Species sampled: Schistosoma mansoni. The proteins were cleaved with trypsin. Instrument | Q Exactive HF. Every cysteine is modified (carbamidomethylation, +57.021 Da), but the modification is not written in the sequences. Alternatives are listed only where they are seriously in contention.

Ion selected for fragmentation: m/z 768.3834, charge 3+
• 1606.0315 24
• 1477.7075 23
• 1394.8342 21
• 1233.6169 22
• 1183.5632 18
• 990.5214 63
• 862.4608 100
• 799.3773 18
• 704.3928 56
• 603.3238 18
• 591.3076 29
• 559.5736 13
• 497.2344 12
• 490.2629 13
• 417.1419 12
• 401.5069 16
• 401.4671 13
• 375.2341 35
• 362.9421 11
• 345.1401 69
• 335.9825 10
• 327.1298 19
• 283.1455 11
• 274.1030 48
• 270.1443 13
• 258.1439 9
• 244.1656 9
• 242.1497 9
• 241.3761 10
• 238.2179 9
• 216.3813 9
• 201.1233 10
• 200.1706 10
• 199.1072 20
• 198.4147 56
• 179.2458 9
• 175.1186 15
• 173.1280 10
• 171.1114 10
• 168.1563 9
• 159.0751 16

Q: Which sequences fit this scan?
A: SADAVAPTIEDSGVQSALTDVTR
Confidence: almost certain, 99%
Lower-ranked matches: n/a

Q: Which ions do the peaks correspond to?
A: [(175.12, "y1"), (375.23, "y3"), (490.26, "y4"), (591.31, "y5"), (704.39, "y6"), (862.46, "y8"), (990.52, "y9"), (1477.71, "y14"), (159.08, "b2"), (274.10, "b3"), (345.14, "b4"), (327.13, "b4-18"), (497.23, "b6-18"), (171.11, "int(AV)"), (173.13, "int(VT-28)"), (199.11, "int(PT)"), (201.12, "int(VT)"), (242.15, "int(AVA)"), (270.14, "int(APT)")]